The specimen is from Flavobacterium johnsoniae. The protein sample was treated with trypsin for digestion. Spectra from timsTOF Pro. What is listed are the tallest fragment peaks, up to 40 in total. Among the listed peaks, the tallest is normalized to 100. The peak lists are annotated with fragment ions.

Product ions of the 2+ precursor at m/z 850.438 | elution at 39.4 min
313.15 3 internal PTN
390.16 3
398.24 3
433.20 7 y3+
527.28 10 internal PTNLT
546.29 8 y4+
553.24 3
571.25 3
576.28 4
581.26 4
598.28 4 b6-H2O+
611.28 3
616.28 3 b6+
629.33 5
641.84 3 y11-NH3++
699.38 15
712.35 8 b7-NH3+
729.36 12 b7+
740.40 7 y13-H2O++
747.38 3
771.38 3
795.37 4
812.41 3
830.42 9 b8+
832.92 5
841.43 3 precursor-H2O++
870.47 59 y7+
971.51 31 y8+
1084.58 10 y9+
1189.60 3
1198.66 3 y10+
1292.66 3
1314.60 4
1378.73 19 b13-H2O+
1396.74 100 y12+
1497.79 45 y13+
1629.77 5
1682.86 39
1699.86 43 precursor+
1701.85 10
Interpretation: AMTPTNLTPNIIEER - 99%
Molecular formula: C72H122N20O25S
Theoretical neutral mass: 1698.8611 Da
Backbone bonds with an ion: 8 of 14
From protein: ATP-dependent Clp protease proteolytic subunit (clpP, A0A1M6RHV8)
Residues: 28-42
Precursor neutral mass: 1698.861 Da
Specificity: one end was not made by the enzyme